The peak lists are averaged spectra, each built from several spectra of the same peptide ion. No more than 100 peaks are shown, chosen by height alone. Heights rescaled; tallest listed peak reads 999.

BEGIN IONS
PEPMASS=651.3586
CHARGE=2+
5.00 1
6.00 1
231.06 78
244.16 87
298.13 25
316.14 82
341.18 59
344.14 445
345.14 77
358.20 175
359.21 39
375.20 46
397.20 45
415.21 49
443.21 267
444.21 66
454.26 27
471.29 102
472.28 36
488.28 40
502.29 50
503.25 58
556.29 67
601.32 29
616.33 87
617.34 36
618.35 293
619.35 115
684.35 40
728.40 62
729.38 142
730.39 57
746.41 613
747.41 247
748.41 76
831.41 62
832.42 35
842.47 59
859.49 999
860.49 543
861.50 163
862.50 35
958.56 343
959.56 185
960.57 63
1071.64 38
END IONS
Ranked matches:
  DDLVIQFLNPK (confidence 99%)
Mods: none; Share of listed intensity explained: 96%
Annotated peaks: {"244.16": "y2", "358.20": "y3", "471.29": "y4", "618.35": "y5", "746.41": "y6", "859.49": "y7", "958.56": "y8", "1071.64": "y9", "231.06": "b2", "344.14": "b3", "443.21": "b4", "556.29": "b5", "684.35": "b6", "831.41": "b7", "341.18": "y3-NH3", "454.26": "y4-NH3", "601.32": "y5-NH3", "729.38": "y6-NH3", "842.47": "y7-NH3", "316.14": "a3", "415.21": "a4", "375.20": "internal-FLN", "488.28": "internal-VIQF", "502.29": "internal-IQFL", "503.25": "internal-QFLN", "345.14": "b3 13C", "359.21": "y3 13C", "444.21": "b4 13C", "472.28": "y4 13C", "619.35": "y5 13C", "730.39": "y6-NH3 13C", "747.41": "y6 13C", "748.41": "y6 13C2", "832.42": "b7 13C", "860.49": "y7 13C", "861.50": "y7 13C2", "862.50": "y7 13C3", "959.56": "y8 13C", "960.57": "y8 13C2"}

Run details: Derived from Zea mays. Precursors were fragmented using CID.